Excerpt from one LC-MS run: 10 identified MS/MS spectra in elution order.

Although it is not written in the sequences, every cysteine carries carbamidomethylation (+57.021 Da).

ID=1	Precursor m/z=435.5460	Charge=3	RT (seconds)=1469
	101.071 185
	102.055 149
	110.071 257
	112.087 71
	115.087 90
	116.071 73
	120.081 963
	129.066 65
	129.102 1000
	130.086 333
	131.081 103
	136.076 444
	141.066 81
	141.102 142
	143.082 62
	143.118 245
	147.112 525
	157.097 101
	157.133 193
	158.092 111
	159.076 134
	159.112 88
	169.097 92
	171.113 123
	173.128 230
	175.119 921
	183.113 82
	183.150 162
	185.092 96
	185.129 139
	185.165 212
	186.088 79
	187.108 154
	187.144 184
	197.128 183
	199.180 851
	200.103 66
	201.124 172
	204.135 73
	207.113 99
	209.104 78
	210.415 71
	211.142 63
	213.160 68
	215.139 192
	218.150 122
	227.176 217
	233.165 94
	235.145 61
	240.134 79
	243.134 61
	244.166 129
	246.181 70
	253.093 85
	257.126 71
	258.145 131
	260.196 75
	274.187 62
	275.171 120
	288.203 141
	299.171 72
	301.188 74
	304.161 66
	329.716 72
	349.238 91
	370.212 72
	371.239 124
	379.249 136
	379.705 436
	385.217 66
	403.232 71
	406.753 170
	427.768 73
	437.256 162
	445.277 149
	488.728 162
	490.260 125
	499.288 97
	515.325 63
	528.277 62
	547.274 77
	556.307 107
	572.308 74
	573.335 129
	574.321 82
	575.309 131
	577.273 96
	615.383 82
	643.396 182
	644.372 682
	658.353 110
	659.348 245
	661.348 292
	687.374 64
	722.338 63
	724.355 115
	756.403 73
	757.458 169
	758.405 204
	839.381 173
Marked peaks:
y1	175.119
y2	304.161
y3	403.232
y4	490.260
y6	724.355
y7	839.381
y8^2+	488.728
b2	159.076
b3	258.145
y1-17	158.092
y3-18	385.217
b2-18	141.066
b3-18	240.134
a2	131.081
Imm-E	102.055
Imm-H	110.071
Imm-R-17	112.087
Imm-F	120.081
Interpretation: ASVAHDSFSVER
Match confidence: 99%
Competing matches: n/a
Mods: none
Theoretical neutral mass: 1303.6157 Da
Explained intensity: 22%
Cleavages seen: 9 of 11
Neutral mass: 1303.616 Da
Order not fixed by the main ion series: A1-S2, S7-F8

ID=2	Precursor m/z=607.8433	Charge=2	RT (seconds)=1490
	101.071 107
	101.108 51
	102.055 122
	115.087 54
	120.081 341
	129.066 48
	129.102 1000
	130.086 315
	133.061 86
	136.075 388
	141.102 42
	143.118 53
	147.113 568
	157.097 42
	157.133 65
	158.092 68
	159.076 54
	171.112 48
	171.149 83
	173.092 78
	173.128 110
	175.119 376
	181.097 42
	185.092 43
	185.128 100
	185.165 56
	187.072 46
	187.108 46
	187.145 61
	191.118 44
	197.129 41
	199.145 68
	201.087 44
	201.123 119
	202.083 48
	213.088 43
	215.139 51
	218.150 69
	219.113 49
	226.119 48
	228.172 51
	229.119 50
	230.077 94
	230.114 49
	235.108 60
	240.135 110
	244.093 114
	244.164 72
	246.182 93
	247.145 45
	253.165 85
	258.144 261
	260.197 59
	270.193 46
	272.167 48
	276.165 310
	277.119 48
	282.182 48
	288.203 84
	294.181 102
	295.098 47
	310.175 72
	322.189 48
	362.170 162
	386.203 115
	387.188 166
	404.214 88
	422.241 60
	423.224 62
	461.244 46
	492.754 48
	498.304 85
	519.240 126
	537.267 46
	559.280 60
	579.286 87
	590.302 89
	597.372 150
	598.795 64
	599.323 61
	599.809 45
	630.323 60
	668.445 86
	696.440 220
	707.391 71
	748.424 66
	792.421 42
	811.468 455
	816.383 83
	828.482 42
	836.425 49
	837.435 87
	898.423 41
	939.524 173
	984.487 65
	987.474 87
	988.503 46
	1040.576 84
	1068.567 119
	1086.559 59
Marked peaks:
y1	147.113
y3	404.214
y4	519.240
b2	270.193
b4	498.304
b5	597.372
b6	696.440
b7	811.468
b8	939.524
b9	1068.567
y1-18	129.102
y1-17	130.086
y2-18	258.144
y3-18	386.203
y3-17	387.188
b2-17	253.165
a6	668.445
a9	1040.576
precursor-17^2+	599.323
Imm-Q	101.071
Imm-K	101.108
Imm-E	102.055
Interpretation: LRVEVVDQEK
Match confidence: 99%
Competing matches: n/a
Mods: none
Theoretical neutral mass: 1213.6667 Da
Explained intensity: 42%
Cleavages seen: 7 of 9
Neutral mass: 1213.672 Da
Order not fixed by the main ion series: L1-R2, V3-E4

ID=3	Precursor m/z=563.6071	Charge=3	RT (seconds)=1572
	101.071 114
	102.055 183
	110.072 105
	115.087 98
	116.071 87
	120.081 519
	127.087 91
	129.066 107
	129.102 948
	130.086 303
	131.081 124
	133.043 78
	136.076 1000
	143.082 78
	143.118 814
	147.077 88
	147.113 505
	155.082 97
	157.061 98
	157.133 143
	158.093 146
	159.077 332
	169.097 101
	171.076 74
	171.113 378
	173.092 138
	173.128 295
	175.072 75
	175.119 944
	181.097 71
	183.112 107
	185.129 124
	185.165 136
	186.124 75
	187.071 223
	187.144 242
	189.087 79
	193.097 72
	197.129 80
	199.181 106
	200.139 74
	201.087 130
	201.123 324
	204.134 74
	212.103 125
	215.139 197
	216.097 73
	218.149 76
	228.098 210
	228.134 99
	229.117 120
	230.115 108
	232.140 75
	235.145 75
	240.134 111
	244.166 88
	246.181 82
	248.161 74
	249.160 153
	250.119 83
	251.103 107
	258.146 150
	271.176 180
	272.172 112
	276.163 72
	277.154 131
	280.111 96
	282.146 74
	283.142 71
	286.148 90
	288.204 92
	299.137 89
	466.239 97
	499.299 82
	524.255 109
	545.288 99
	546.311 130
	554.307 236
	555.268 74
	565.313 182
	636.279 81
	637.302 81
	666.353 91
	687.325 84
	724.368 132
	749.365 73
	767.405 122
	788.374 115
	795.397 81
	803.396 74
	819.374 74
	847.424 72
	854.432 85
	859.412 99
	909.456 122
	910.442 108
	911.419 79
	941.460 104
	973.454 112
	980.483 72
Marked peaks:
y1	175.119
y5	687.325
y6	788.374
y7	859.412
y8	973.454
y12^2+	637.302
b2	171.113
b3	258.146
y1-17	158.093
y4-64	524.255
y8-64	909.456
b3-18	240.134
a2	143.118
internal SAA-18	212.103
internal SAA	230.115
Imm-E	102.055
Imm-H	110.072
Interpretation: GLSSAASAANATVEHM(ox)R
Match confidence: 98%
Competing matches: n/a
Mods: oxidation on M16
Theoretical neutral mass: 1687.7948 Da
Explained intensity: 24%
Cleavages seen: 8 of 16
Neutral mass: 1687.799 Da
Order not fixed by the main ion series: G1-L2, S4-A5, A6-A9, V13-M16

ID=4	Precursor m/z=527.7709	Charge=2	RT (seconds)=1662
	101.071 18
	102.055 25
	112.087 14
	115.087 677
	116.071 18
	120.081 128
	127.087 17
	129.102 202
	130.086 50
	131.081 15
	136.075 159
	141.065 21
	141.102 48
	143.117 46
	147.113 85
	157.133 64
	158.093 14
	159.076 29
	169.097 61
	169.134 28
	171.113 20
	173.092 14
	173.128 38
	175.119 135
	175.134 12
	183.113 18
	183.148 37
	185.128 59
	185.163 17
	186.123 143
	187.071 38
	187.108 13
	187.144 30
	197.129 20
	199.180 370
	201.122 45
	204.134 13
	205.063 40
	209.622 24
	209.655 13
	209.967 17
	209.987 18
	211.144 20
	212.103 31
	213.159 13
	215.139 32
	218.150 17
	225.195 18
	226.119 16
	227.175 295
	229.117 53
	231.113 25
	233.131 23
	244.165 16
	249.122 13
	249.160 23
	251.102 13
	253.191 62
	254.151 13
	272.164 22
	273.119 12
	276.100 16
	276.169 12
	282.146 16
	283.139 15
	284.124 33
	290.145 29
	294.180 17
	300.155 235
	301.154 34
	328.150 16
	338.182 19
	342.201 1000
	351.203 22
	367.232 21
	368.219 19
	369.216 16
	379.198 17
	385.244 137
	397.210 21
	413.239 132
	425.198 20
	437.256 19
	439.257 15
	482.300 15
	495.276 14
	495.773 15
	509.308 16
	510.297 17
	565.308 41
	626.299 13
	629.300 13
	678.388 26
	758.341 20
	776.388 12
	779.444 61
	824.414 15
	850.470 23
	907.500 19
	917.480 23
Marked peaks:
y1	175.119
y2	338.182
y3	437.256
y4	565.308
y5	678.388
y6	779.444
y7	850.470
y8	907.500
b2	205.063
b3	276.100
y1-17	158.093
b2-64	141.065
b3-64	212.103
precursor-64^2+	495.773
Imm-Q	101.071
Imm-R-17	112.087
Imm-Y	136.075
Interpretation: M(ox)GATIQVYR
Match confidence: 90%
Competing matches: n/a
Mods: oxidation on M1
Theoretical neutral mass: 1053.5277 Da
Explained intensity: 12%
Cleavages seen: 8 of 8
Neutral mass: 1053.527 Da
Order not fixed by the main ion series: none

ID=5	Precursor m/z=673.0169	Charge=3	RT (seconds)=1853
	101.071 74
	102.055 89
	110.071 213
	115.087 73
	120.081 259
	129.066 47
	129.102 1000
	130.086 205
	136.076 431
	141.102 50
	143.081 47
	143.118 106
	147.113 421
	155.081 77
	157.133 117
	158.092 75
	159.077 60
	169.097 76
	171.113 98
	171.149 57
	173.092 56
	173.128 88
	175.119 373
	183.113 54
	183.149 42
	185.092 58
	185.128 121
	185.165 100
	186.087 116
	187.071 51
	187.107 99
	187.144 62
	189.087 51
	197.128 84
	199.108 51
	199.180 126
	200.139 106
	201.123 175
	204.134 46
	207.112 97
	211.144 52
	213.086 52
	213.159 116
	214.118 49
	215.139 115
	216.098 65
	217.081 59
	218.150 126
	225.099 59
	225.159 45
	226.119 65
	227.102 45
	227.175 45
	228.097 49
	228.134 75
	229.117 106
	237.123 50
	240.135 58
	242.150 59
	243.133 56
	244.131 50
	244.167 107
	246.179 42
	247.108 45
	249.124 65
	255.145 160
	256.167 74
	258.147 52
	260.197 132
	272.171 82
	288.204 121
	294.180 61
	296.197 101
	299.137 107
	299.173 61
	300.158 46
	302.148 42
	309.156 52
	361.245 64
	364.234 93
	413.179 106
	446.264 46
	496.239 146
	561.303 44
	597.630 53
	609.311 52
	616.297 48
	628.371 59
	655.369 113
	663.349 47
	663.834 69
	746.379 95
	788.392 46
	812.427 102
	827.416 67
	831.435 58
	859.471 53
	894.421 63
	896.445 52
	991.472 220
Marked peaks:
y1	147.113
y2	218.150
y4	446.264
y8	894.421
y9	991.472
y9^2+	496.239
y15^2+	827.416
y16^3+	597.630
b2	227.175
b3	364.234
y1-18	129.102
y1-17	130.086
y2-18	200.139
y2-17	201.123
a2	199.180
internal PGF	302.148
Imm-Q	101.071
Imm-E	102.055
Imm-H	110.071
Imm-F	120.081
Interpretation: ILHSQFTAKPGFEDEVAK
Match confidence: 90%
Competing matches: n/a
Mods: none
Theoretical neutral mass: 2016.0316 Da
Explained intensity: 36%
Cleavages seen: 7 of 17
Neutral mass: 2016.029 Da
Order not fixed by the main ion series: S4-K9, G11-D14, E15-V16

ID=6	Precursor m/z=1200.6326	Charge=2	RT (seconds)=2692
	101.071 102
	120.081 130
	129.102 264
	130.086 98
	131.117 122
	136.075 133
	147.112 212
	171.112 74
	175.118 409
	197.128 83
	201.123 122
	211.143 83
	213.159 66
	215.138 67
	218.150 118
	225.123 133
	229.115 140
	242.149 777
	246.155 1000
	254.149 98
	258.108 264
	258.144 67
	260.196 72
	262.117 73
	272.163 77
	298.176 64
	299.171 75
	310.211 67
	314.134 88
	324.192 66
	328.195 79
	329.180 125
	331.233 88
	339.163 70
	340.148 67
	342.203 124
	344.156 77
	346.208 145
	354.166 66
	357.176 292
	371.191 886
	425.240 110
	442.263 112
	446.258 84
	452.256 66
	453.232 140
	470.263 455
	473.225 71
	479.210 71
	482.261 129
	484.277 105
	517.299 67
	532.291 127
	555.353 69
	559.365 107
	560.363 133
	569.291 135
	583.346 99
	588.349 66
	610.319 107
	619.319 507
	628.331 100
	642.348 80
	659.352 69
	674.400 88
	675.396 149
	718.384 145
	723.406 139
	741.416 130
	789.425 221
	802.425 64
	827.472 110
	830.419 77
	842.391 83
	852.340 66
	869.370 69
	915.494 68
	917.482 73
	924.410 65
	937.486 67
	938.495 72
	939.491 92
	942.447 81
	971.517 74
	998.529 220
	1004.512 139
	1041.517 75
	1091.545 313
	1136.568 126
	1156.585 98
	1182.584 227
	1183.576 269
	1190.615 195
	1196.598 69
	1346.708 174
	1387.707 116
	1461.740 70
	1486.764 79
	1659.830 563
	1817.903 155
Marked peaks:
y1	147.112
y2	218.150
y3	346.208
y4	532.291
y5	619.319
y6	718.384
y7	789.425
y8	917.482
y9	1004.512
y10	1091.545
y11	1190.615
y13	1346.708
y14	1461.740
y16	1659.830
y16^2+	830.419
y18	1817.903
b2	242.149
b3	371.191
b4	470.263
b5	583.346
b7	741.416
y1-18	129.102
y1-17	130.086
y2-17	201.123
y3-18	328.195
y3-17	329.180
b2-17	225.123
b3-17	354.166
b4-18	452.256
b4-17	453.232
b7-18	723.406
a4	442.263
a5	555.353
internal LG	171.112
internal VL	213.159
internal QE	258.108
internal AVS	258.144
internal QAV	299.171
internal PTD	314.134
internal EVL-18	324.192
internal QEV-18	339.163
internal EVL	342.203
internal QEV	357.176
internal PTDGVV	569.291
Imm-Q	101.071
Interpretation: LQEVLGTPTDGVVSSQAVSWQAK
Match confidence: 99%
Competing matches: n/a
Mods: none
Theoretical neutral mass: 2399.2333 Da
Explained intensity: 56%
Cleavages seen: 18 of 22
Neutral mass: 2399.251 Da
Order not fixed by the main ion series: L1-Q2, G6-T7, P8-T9, G11-V12

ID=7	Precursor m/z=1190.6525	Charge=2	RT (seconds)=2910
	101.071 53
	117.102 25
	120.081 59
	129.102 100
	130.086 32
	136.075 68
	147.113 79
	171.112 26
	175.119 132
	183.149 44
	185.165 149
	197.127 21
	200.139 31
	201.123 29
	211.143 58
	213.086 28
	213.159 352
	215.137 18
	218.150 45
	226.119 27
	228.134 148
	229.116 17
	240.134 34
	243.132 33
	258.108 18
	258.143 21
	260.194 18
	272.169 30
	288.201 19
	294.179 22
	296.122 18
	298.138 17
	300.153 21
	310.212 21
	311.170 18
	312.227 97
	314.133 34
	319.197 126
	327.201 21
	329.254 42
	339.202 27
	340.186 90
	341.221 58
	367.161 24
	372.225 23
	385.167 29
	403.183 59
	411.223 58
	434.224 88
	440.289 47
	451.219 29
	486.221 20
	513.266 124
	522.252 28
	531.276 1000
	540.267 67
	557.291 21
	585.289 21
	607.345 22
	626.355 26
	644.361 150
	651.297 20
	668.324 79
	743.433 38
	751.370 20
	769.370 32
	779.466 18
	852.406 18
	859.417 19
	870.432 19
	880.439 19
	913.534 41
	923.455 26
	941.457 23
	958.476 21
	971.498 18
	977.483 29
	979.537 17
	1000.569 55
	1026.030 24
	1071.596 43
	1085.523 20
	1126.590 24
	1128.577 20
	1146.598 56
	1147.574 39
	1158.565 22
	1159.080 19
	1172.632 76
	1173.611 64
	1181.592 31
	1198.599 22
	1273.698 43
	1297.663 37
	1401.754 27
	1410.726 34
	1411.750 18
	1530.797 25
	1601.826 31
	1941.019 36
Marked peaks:
y1	147.113
y2	218.150
y3	319.197
y4	434.224
y5	531.276
y6	644.361
y7	743.433
y9	913.534
y10	1000.569
y11	1071.596
y13	1273.698
y14	1401.754
y15	1530.797
y16	1601.826
y19	1941.019
b2	213.159
b3	312.227
b4	440.289
b7	779.466
b9	979.537
y1-18	129.102
y1-17	130.086
y2-18	200.139
y2-17	201.123
y5-18	513.266
y6-18	626.355
y20-18^2+	1026.030
a2	185.165
internal GL	171.112
internal PL-28	183.149
internal PL	211.143
internal PD	213.086
internal LE-28	215.137
internal QP	226.119
internal VQ	228.134
internal SGL-18	240.134
internal LE	243.132
internal EQ	258.108
internal SGL	258.143
internal PDT-18	296.122
internal VIP	310.212
internal PDT	314.133
internal QPL	339.202
internal PLE	340.186
internal LVQ	341.221
internal PLEA	411.223
internal PLEAE	540.267
internal PLEAEQ	668.324
Imm-Q	101.071
Interpretation: VLVQPLEAEQTTASGLVIPDTAK
Match confidence: 99%
Competing matches: n/a
Mods: none
Theoretical neutral mass: 2379.2897 Da
Explained intensity: 71%
Cleavages seen: 17 of 22
Neutral mass: 2379.290 Da
Order not fixed by the main ion series: V1-L2, P5-E7, G15-L16

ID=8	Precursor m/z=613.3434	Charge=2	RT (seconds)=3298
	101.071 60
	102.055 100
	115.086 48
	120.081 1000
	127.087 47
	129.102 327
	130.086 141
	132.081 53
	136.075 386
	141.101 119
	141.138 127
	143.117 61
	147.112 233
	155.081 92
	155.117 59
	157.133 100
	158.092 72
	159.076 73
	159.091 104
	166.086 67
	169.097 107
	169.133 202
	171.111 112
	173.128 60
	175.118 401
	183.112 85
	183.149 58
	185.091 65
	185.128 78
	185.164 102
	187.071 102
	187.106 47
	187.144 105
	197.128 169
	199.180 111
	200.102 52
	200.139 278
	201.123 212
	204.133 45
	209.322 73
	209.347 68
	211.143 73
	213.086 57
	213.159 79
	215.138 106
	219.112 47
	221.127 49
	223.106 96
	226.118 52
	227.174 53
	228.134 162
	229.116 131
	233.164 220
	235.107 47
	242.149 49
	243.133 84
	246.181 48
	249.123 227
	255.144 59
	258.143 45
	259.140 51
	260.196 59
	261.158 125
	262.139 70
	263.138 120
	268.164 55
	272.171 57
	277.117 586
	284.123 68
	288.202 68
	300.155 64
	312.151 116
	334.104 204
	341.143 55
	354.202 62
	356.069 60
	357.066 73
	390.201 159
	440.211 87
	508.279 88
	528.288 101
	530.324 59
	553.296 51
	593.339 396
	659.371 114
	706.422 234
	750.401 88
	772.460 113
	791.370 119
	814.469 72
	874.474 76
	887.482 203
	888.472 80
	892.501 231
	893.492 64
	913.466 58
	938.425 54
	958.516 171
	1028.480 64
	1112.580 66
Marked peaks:
y1	175.118
y2	288.202
y4	530.324
y5	659.371
y6	772.460
y7	887.482
y8	958.516
y9^2+	528.288
y10	1112.580
b2	171.111
b3	268.164
y1-17	158.092
a2	143.117
Imm-E	102.055
Interpretation: LGPADLEELIR
Match confidence: 90%
Competing matches: n/a
Mods: none
Theoretical neutral mass: 1224.6714 Da
Explained intensity: 14%
Cleavages seen: 9 of 10
Neutral mass: 1224.672 Da
Order not fixed by the main ion series: E8-L9

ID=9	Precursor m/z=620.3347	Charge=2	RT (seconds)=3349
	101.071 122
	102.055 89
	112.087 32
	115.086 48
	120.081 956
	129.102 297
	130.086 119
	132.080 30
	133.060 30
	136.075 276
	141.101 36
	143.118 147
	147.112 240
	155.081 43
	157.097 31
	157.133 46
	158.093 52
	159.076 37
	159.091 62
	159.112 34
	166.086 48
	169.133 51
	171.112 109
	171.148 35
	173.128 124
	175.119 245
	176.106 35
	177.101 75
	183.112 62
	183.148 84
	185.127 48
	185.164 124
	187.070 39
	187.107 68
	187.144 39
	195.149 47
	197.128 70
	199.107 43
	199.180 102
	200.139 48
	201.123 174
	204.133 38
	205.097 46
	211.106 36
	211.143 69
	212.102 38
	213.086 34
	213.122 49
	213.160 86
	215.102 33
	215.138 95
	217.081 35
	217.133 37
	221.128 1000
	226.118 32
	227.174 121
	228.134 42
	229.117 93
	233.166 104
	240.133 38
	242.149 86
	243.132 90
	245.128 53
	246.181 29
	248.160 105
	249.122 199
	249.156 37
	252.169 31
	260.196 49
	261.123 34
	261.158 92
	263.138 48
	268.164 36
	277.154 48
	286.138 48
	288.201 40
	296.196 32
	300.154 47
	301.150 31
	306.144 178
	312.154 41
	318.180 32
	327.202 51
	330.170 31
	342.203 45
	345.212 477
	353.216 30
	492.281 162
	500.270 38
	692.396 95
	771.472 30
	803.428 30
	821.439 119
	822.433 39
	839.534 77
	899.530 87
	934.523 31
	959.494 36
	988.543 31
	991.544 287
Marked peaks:
y1	147.112
y2	248.160
y3	345.212
y4	492.281
y6	692.396
y7	821.439
y8	934.523
y9	991.544
b2	249.122
b3	306.144
y1-18	129.102
y1-17	130.086
y3-18	327.202
y7-18	803.428
a2	221.128
internal GL-28	143.118
internal GL	171.112
internal SL-28	173.128
internal FG-28	177.101
internal SL-18	183.112
internal PT	199.107
internal SL	201.123
internal FG	205.097
internal LE-28	215.138
internal ES	217.081
internal FP-28	217.133
internal LF-28	233.166
internal LE	243.132
internal FP	245.128
internal LF	261.158
internal GLE	300.154
internal FGL	318.180
Imm-E	102.055
Imm-F	120.081
Interpretation: TFGLESLFPTK
Match confidence: 99%
Competing matches: n/a
Mods: none
Theoretical neutral mass: 1238.6547 Da
Explained intensity: 61%
Cleavages seen: 8 of 10
Neutral mass: 1238.655 Da
Order not fixed by the main ion series: T1-F2, S6-L7

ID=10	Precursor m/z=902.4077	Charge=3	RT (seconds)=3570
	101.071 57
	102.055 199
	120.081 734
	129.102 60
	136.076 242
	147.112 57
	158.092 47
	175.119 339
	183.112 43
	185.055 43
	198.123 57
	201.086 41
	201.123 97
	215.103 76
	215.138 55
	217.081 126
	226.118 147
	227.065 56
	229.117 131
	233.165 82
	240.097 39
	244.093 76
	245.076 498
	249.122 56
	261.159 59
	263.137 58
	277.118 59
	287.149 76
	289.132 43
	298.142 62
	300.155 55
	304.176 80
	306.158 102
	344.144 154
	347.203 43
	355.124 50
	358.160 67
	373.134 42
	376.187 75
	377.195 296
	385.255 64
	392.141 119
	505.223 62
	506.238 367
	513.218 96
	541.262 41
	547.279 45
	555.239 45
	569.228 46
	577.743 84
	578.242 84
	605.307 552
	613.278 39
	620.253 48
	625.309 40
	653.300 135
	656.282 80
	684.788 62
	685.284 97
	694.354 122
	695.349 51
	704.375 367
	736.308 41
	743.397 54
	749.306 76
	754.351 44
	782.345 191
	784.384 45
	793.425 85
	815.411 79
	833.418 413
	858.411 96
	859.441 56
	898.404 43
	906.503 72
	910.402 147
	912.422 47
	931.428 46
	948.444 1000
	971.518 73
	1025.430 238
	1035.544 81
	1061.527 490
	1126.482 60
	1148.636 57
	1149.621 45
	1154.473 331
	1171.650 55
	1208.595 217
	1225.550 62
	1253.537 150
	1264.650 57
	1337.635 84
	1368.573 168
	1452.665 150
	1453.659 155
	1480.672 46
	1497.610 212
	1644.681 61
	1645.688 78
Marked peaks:
y1	175.119
y2	306.158
y3	377.195
y4	506.238
y5	605.307
y6	704.375
y7	833.418
y8	948.444
y9	1061.527
y10	1208.595
y11	1337.635
y12	1452.665
y15^2+	898.404
b2	304.176
b5	653.300
b6	782.345
b7	910.402
b8	1025.430
b8^2+	513.218
b9	1154.473
b9^2+	577.743
b10	1253.537
b11	1368.573
b11^2+	684.788
b12	1497.610
b12^2+	749.306
b13	1644.681
y1-17	158.092
y2-17	289.132
y7-18	815.411
b2-17	287.149
b9-17^2+	569.228
a5	625.309
a6	754.351
a9	1126.482
a10	1225.550
internal EA	201.086
internal EV-28	201.123
internal VD	215.103
internal DE-28	217.081
internal DE-18	227.065
internal EV	229.117
internal FL-28	233.165
internal QD	244.093
internal DE	245.076
internal EF-28	249.122
internal FL	261.159
internal EF	277.118
internal VEA	300.155
internal DEV	344.144
internal EQD-18	355.124
internal LDE	358.160
internal EQD	373.134
internal FLD	376.187
internal DEF	392.141
Imm-Q	101.071
Imm-E	102.055
Imm-F	120.081
Imm-Y	136.076
b9^2+ 13C	578.242
b11^2+ 13C	685.284
y12 13C	1453.659
b13 13C	1645.688
Interpretation: FREGYEQDEVDEFLDEVVEAMR
Match confidence: 99%
Competing matches: n/a
Mods: none
Theoretical neutral mass: 2704.1963 Da
Explained intensity: 83%
Cleavages seen: 18 of 21
Neutral mass: 2704.201 Da
Order not fixed by the main ion series: F1-R2, E3-Y5

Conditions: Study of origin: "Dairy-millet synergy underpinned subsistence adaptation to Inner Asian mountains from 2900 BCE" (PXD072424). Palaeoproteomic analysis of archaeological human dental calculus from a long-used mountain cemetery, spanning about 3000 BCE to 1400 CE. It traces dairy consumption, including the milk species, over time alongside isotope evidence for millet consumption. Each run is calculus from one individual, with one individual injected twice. Recorded for this sample: organism: Homo sapiens; material: dental calculus; extract: EDTA demineralization, FASP tryptic digest. Proteins were digested with trypsin. Tandem mass spectra were obtained on Q Exactive HF.